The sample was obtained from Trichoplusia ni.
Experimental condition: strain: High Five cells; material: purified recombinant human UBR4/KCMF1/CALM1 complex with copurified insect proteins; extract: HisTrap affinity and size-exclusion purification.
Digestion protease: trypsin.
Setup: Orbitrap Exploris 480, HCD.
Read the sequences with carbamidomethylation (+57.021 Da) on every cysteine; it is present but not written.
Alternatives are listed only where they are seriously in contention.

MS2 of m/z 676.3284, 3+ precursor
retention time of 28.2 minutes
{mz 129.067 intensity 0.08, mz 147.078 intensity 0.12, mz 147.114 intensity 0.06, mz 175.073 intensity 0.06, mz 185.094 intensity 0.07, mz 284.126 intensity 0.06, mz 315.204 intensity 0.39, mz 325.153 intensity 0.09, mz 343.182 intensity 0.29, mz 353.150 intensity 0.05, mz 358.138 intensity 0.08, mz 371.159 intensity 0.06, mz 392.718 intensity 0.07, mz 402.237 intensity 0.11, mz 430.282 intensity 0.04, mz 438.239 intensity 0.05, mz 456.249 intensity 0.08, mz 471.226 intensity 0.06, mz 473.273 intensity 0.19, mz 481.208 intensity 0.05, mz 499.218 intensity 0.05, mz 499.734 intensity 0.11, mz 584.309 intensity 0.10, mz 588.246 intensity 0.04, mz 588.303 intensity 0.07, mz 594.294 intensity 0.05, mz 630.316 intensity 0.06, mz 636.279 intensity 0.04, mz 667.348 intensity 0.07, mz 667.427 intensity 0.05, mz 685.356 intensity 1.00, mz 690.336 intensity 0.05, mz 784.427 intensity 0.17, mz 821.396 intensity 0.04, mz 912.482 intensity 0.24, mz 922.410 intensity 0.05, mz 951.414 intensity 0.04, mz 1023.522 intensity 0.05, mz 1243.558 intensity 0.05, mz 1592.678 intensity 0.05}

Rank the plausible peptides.
- SSPSGTIQNDQGAVPDASPAK (prob. 99%)

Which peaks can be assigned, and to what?
147.11,y1
315.20,y3
402.24,y4
473.27,y5
588.30,y6
685.36,y7
343.18,y7++
784.43,y8
392.72,y8++
912.48,y10
175.07,b2
630.32,b7
1243.56,b13
456.25,y5-NH3
667.35,y7-H2O
1023.52,y11-NH3
690.34,y14-H2O++
499.22,b6-H2O
147.08,a2
129.07,internal-GA
185.09,internal-SP
284.13,internal-PDA
358.14,internal-QND
371.16,internal-PDAS
471.23,internal-IQND
584.31,internal-PSGTIQ